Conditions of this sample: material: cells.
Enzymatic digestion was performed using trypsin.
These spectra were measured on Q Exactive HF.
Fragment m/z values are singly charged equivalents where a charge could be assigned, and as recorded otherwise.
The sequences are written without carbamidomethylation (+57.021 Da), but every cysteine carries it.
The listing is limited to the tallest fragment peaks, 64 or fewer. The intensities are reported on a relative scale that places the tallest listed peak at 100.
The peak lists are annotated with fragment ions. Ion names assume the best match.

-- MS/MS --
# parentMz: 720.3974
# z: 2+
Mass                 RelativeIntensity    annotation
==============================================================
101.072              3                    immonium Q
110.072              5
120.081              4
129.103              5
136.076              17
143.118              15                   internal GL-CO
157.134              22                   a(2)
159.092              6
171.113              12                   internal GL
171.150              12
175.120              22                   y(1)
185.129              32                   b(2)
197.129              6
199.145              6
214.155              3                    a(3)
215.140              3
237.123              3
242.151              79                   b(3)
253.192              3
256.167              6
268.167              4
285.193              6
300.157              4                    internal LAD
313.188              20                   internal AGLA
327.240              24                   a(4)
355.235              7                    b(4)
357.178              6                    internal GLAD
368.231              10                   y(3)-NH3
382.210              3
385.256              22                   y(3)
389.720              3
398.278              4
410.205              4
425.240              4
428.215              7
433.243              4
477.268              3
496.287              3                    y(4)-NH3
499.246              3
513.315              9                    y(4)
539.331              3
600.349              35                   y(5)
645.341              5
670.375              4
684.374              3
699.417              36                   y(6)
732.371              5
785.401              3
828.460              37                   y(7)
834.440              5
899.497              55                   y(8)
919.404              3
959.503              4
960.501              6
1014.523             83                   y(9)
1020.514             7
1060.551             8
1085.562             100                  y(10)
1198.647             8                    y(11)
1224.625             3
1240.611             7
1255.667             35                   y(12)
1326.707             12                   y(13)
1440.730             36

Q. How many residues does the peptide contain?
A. 14 amino acid residues.

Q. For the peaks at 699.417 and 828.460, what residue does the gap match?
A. Taking the difference yields 129.043, in agreement with glutamate (E), residue mass 129.043.

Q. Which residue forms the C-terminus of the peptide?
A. The residue is arginine (R).

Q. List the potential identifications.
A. IAGLADAEVSQPLR (prob. 99%)